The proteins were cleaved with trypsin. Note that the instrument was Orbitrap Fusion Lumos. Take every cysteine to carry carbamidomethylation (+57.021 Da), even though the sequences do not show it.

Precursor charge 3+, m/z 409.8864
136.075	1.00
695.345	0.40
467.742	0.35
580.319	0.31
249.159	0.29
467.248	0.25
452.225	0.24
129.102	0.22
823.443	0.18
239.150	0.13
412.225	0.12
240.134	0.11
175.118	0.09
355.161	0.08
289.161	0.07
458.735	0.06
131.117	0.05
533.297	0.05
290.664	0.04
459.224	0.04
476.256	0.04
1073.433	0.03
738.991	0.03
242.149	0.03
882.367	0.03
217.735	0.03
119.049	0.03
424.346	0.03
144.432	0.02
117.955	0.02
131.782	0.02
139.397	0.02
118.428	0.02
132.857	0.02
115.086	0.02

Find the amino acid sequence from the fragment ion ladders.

Precursor at m/z 409.8864 and 3+, hence neutral mass 1226.637 Da.

Series: y; read from: C-terminus; start: water plus a proton (19.018):
y1 175.118: +156.100 = R
y2 289.161: +114.043 = N
y3 452.225: +163.064 = Y
y4 580.319: +128.094 = K
y5 695.345: +115.026 = D
y6 823.443: +128.098 = K
MH+ minus the last y ion: 404.20 = an unassigned stretch

These steps get as far as [404.20 Da]KDKYNR, leaving the gaps open.

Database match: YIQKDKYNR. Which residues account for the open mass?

404.20: YIQ, 404.206 by calculation
Peptide mass: 1226.641 Da (calculated).

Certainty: 0.99
Matched peaks:
175.118 y(1)
289.161 y(2)
452.225 y(3)
580.319 y(4)
290.664 y(4)(2+)
695.345 y(5)
823.443 y(6)
412.225 y(6)(2+)
476.256 y(7)(2+)
467.248 y(7)-18(2+)
467.742 y(7)-17(2+)
249.159 a(2)
242.149 internal IQ
136.075 imm(Y)